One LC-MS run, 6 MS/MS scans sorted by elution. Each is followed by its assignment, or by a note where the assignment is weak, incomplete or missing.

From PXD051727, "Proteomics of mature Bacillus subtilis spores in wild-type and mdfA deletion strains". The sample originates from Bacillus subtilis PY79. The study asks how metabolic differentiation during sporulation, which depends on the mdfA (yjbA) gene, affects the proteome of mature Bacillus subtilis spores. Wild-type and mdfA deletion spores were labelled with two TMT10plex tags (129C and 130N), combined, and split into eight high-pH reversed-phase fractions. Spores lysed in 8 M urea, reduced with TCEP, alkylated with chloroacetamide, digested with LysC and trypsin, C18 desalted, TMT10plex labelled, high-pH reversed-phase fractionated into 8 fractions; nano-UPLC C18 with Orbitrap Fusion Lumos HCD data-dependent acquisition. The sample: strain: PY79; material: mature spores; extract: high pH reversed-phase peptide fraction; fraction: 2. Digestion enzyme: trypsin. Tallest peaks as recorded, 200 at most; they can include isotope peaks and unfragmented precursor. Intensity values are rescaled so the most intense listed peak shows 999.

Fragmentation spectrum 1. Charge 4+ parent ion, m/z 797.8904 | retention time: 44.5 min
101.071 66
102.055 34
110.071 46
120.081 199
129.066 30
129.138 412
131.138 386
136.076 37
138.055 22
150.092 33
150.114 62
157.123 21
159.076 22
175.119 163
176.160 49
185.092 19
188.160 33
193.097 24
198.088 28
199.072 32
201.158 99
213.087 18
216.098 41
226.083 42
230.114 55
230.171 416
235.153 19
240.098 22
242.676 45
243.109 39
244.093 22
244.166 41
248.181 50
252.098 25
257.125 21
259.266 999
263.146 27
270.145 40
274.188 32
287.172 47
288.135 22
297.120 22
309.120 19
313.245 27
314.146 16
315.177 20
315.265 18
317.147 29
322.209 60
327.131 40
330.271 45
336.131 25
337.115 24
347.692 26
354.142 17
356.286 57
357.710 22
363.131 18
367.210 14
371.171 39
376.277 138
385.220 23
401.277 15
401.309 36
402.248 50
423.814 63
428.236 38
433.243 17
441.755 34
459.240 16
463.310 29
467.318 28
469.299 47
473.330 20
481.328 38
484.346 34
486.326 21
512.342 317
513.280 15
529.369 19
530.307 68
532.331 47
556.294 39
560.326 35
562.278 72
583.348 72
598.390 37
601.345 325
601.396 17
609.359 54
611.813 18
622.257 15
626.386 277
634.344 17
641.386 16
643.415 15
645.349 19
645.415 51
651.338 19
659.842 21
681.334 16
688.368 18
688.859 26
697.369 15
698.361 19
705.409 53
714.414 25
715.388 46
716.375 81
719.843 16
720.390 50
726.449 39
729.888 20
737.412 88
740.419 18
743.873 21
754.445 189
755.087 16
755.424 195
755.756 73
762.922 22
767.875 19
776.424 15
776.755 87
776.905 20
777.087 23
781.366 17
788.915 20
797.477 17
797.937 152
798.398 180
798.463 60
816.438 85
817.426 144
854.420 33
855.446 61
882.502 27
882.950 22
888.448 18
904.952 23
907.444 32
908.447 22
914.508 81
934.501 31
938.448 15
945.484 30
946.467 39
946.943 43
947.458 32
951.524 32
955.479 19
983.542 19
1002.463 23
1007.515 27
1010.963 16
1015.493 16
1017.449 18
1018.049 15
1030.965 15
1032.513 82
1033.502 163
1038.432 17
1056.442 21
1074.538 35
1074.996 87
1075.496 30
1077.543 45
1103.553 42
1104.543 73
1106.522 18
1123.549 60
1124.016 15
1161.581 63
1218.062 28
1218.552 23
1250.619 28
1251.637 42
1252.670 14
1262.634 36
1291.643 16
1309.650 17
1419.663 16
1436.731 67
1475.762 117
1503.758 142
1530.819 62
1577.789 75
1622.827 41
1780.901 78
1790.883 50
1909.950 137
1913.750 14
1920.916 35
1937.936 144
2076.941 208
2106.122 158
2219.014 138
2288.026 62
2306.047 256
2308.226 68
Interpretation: (tmt)-RQNQQSASGQGQYGTEFGSETDAQQVR with an M+2 precursor (likely, 75%); or another sequence or form (long shot, 25%)
Neutral mass: 3187.532 Da (M+2 peak)
What each peak is:
230.171	intact tag
129.138	reporter
131.138	reporter
601.345	y5
120.081	imm F
175.119	y1
1033.502	y9
817.426	y7
716.375	y6
530.307	y4
101.071	imm Q
402.248	y3
556.294	b8-H2O(2+)
946.467	y8
136.076	imm Y
102.055	imm E
274.188	y2
385.220	y3-NH3
698.361	y6-H2O
1015.493	y9-H2O
513.280	y4-NH3

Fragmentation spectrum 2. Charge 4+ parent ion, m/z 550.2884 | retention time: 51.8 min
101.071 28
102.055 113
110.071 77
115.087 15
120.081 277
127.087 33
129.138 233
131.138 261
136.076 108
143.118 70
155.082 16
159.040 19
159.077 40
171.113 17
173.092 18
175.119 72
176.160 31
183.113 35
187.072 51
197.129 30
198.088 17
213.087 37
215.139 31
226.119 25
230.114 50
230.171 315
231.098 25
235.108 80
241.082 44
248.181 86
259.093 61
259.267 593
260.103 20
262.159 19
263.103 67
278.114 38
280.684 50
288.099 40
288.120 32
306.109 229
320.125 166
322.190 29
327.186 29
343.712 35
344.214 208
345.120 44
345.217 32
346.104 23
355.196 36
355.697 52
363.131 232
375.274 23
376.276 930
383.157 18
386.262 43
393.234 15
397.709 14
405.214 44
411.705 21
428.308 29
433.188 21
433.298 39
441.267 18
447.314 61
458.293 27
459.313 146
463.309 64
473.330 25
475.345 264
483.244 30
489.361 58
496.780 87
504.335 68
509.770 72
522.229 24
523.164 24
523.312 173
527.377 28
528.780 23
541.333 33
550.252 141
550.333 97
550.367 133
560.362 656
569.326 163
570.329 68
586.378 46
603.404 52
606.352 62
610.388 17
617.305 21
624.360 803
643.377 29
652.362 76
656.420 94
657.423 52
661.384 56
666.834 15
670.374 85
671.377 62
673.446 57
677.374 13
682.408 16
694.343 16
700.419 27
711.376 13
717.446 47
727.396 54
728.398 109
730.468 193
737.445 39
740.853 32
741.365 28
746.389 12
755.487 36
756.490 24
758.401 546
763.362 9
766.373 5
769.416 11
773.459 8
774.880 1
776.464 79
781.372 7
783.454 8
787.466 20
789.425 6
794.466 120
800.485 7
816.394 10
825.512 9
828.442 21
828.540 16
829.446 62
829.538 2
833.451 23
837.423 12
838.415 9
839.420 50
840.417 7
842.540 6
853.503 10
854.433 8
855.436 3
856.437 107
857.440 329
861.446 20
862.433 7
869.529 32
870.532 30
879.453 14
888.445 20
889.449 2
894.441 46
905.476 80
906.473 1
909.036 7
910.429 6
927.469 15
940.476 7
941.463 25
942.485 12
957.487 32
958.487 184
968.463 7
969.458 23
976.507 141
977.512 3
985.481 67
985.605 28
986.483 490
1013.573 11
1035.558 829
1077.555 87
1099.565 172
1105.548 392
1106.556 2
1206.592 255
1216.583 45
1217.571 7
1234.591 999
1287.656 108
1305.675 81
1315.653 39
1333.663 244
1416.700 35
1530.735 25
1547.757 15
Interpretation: (tmt)-RQEN(deam)FAEEVM(ox)NQVK(tmt) with an M+1 precursor (very likely, 90%)
Mods: a TMT 6/10/11-plex tag on the N-terminus, deamidation on N4, oxidation on M10 and a TMT 6/10/11-plex tag on K14 | Species: Bacillus subtilis | Neutral mass: 2197.124 Da (M+1 peak) | Order not fixed by the main ion series: R1-E3
What each peak is:
1234.591	b8
376.276	y1
758.401	b4
1105.548	b7
230.171	intact tag
120.081	imm F
475.345	y2
131.138	reporter
1206.592	a8
1333.663	b9
129.138	reporter
958.487	b6-H2O
976.507	b6
102.055	imm E
1077.555	a7
1305.675	a9
905.476	b5
603.404	y3
717.446	y4
586.378	y3-NH3
1216.583	b8-H2O
1315.653	b9-H2O
1416.700	b10-CH4SO
740.853	b10(2+)
643.377	b3
322.190	b3(2+)
101.071	imm Q
700.419	y4-NH3
1530.735	b11-CH4SO
888.445	b5-NH3
711.376	y10-H2O(2+)
800.485	y5-CH4SO
1217.571	b8-NH3
977.512	b6 iso1
1106.556	b7 iso1
889.449	b5-NH3 iso1
906.473	b5 iso1

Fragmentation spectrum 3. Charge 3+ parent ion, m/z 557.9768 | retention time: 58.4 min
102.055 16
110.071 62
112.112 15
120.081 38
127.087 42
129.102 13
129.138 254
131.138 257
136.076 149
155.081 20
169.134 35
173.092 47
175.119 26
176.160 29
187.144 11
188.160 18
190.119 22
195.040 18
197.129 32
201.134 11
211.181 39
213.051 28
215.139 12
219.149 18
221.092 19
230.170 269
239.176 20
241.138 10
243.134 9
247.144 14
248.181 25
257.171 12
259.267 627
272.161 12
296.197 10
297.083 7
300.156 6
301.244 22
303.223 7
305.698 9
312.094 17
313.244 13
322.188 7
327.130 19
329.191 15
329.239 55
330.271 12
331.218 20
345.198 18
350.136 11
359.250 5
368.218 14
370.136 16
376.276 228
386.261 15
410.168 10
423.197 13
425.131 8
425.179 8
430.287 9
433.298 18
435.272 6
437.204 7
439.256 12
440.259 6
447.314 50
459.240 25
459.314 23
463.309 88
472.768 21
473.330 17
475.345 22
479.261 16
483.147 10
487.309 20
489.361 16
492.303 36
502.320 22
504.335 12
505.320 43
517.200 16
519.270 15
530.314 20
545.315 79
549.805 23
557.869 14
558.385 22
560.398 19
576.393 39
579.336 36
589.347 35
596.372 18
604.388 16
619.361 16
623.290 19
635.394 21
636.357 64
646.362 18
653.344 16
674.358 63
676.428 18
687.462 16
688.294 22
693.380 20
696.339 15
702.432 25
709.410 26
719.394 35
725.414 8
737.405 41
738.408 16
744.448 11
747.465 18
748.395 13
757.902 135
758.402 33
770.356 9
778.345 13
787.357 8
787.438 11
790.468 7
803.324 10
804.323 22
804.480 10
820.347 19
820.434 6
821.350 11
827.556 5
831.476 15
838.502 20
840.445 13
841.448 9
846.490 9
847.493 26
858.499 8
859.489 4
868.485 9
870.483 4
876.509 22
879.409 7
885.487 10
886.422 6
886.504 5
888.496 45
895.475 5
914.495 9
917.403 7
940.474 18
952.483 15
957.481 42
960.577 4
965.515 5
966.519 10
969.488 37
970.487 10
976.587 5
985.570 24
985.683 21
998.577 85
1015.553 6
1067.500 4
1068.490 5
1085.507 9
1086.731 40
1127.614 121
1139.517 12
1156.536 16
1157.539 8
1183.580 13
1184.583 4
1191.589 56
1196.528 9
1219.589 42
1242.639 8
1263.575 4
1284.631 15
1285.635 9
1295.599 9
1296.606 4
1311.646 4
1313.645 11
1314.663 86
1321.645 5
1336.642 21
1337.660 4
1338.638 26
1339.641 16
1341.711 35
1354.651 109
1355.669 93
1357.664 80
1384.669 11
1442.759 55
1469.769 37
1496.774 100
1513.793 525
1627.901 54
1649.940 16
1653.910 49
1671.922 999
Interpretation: (tmt)-TVDEIVESTAK(tmt) and a sodium ion in place of a proton (+21.982 Da), position not fixed by the fragments (toss-up, 40%); or another sequence or form (toss-up, 60%)
Neutral mass: 1670.909 Da
What each peak is:
1671.922	prec
230.170	intact tag
131.138	reporter
129.138	reporter
376.276	y1
1127.614	y8
998.577	y7
545.315	b3
674.358	b4
447.314	y2
1341.711	y10
635.394	y4
331.218	b1
646.362	a4
102.055	imm E
787.438	b5
885.487	y6
430.287	b2
1242.639	y9
303.223	a1
359.250	y1-NH3
886.504	b6

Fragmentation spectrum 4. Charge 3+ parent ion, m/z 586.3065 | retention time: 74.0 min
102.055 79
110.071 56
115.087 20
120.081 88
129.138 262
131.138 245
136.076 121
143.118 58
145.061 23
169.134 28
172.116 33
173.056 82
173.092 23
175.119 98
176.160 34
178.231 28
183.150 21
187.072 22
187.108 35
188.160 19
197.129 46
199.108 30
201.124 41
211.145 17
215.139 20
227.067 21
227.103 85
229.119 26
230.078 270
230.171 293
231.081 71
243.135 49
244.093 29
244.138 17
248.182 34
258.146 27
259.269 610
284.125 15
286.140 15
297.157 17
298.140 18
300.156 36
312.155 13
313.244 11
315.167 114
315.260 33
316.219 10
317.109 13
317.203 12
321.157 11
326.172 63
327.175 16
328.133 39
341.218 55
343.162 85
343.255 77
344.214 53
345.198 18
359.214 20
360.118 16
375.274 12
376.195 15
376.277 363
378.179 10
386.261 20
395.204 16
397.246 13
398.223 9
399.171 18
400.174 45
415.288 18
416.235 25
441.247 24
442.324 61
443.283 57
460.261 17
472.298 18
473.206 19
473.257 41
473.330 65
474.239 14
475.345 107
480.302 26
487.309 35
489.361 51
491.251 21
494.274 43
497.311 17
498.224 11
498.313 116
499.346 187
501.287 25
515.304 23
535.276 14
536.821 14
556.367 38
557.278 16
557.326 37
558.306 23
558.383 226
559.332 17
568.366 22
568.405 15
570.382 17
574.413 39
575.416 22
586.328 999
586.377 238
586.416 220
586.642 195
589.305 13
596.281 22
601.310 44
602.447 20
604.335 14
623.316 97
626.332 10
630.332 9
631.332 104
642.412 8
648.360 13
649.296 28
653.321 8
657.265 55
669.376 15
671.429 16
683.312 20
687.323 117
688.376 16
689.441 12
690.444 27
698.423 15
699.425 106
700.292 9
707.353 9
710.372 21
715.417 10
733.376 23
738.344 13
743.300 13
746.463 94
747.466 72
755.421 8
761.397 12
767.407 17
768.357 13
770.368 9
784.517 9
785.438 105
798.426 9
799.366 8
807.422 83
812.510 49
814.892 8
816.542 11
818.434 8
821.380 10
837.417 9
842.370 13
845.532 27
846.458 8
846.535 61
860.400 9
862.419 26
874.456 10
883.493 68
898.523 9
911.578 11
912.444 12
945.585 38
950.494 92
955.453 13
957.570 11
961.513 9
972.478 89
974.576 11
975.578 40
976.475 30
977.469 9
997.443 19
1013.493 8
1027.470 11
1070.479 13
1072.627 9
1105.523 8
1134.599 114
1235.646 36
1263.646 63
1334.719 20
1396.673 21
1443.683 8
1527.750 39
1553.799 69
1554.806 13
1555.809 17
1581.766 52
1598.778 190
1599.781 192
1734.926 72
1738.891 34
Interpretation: (tmt)-NVNLDLVDEVGYR with a sodium ion in place of a proton (+21.982 Da) (unlocalised) (toss-up, 40%); or another sequence or form (toss-up, 60%)
Neutral mass: 1755.898 Da
What each peak is:
230.171	intact tag
129.138	reporter
131.138	reporter
136.076	imm Y
1134.599	b8
175.119	y1
623.316	y5
950.494	y8
807.422	b5
102.055	imm E
1263.646	b9
443.283	b2
344.214	b1
494.274	y4
557.326	b3
1235.646	a9
1396.673	y12-NH3
415.288	a2
395.204	y3
1070.479	y9-NH3
738.344	y6
321.157	y2-NH3
316.219	a1
378.179	y3-NH3
707.353	y12(2+)
837.417	y7

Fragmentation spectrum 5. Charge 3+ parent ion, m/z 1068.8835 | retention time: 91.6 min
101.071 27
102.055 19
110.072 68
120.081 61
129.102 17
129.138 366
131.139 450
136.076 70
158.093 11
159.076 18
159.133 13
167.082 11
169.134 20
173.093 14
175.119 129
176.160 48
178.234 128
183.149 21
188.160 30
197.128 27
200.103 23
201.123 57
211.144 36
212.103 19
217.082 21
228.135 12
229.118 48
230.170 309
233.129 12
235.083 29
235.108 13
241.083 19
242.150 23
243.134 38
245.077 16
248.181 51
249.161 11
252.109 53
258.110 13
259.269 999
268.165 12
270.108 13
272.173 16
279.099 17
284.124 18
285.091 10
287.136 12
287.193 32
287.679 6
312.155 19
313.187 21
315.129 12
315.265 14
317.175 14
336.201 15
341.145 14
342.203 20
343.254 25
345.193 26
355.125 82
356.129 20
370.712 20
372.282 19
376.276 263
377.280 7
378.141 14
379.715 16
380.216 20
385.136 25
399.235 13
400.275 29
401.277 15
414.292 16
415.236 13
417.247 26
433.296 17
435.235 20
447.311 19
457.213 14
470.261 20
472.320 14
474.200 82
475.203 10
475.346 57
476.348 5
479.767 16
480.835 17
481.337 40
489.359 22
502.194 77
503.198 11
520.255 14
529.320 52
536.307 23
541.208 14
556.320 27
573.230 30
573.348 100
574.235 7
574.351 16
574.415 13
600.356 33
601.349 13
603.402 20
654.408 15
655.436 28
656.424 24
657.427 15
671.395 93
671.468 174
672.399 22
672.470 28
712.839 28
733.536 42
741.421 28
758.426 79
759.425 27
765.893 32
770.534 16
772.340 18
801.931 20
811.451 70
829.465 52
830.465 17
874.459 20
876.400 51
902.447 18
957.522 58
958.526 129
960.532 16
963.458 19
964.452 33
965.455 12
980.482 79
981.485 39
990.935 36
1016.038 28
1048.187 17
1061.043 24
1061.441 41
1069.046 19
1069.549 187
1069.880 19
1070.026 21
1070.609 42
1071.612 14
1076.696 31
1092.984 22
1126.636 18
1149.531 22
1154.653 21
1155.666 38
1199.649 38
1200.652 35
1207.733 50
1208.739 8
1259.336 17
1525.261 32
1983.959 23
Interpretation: (tmt)-GLEAASAQLEVIQIEGQAADYEDRIER with an M+1 precursor (very likely, 90%)
Mods: a TMT 6/10/11-plex tag on the N-terminus | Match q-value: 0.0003 | Species: Bacillus subtilis | Neutral mass: 3203.629 Da (M+1 peak) | Order not fixed by the main ion series: V11-D20, Y21-D23, I25-E26
What each peak is:
131.139	reporter
129.138	reporter
230.170	intact tag
958.526	b8 iso1
175.119	y1
573.348	y4
671.395	b5
980.482	y7
758.426	b6
811.451	b7-H2O
136.076	imm Y
957.522	b8
829.465	b7
529.320	b3
1070.609	b9
981.485	y7 iso1
1199.649	b10
1200.652	b10 iso1
600.356	b4
287.193	b1
400.275	b2
101.071	imm Q
556.320	y4-NH3
759.425	b6 iso1
417.247	y3
1149.531	y9-NH3
672.399	b5 iso1
313.187	internal AQL
470.261	internal QLEV
342.203	internal LEV
963.458	y7-NH3
372.282	a2
102.055	imm E
830.465	b7 iso1
574.351	y4 iso1
401.277	b2 iso1
1071.612	b9 iso1
258.110	internal AAD
399.235	y3-H2O
287.136	y2-NH3
315.129	internal EGQ
158.093	y1-NH3

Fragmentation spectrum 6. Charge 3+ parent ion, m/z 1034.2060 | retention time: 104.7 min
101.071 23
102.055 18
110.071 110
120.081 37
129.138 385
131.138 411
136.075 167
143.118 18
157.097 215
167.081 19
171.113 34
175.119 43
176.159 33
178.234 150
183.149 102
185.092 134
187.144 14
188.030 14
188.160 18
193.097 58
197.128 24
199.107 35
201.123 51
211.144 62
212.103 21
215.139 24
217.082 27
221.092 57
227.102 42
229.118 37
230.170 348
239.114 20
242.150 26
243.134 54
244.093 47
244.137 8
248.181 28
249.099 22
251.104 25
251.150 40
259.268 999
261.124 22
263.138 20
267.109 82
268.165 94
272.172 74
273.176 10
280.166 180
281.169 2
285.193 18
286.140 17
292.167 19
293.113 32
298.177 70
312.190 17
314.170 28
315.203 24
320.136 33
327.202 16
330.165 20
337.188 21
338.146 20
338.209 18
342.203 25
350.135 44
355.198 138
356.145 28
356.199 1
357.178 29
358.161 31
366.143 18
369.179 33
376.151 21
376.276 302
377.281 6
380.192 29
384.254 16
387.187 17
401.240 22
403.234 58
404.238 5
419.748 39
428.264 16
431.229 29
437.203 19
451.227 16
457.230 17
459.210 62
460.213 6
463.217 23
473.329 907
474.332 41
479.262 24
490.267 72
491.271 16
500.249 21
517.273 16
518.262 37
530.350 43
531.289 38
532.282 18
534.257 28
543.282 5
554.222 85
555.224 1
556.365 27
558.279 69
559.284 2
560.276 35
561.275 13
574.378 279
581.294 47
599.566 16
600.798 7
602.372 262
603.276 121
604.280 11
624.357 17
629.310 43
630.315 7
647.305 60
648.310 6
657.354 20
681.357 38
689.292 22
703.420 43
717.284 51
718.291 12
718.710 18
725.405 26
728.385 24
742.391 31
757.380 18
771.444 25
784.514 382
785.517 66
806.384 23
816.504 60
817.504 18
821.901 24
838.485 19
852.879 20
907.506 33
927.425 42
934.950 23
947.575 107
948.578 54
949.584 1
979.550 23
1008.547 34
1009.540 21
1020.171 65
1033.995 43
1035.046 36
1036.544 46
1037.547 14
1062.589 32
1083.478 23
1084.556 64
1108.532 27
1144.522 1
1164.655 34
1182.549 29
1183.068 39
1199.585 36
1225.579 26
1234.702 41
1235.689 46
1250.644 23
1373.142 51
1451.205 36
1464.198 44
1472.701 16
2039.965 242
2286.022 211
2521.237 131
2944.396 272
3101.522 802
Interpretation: SPLGYELAVTDIEVIHEATDYPITPK(tmt) (very likely, 90%)
Mods: a TMT 6/10/11-plex tag on K26 | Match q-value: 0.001 | Species: Bacillus subtilis | Neutral mass: 3099.596 Da | Order not fixed by the main ion series: S1-P2, L7-D20, P22-I23
What each peak is:
473.329	y2
131.138	reporter
129.138	reporter
784.514	y5
230.170	intact tag
376.276	y1
574.378	y3
157.097	a2
280.166	b3-H2O
136.075	imm Y
355.198	b4
185.092	b2
110.071	imm H
947.575	y6
268.165	internal PLG
490.267	a5
298.177	b3
785.517	y5 iso1
459.210	internal TDIE
647.305	b6
948.578	y6 iso1
350.135	internal GYE
474.332	y2 iso1
518.262	b5
560.276	internal PLGYE
320.136	internal HEA-H2O
358.161	internal DIE
431.229	internal PLGY
380.192	internal IHE
314.170	internal ELA
556.365	y3-H2O
342.203	internal IEV
479.262	internal EVIH
463.217	internal LGYE
376.151	internal DYP
500.249	b5-H2O
337.188	b4-H2O
338.146	internal HEA
330.165	internal TDI
167.081	b2-H2O
102.055	imm E
457.230	internal DIEV
312.190	internal PIT
387.187	internal AVTD
327.202	a4
491.271	a5 iso1
561.275	internal PLGYE iso1
460.213	internal TDIE iso1
377.281	y1 iso1
648.310	b6 iso1
281.169	b3-H2O iso1
356.199	b4 iso1
949.584	y6 iso2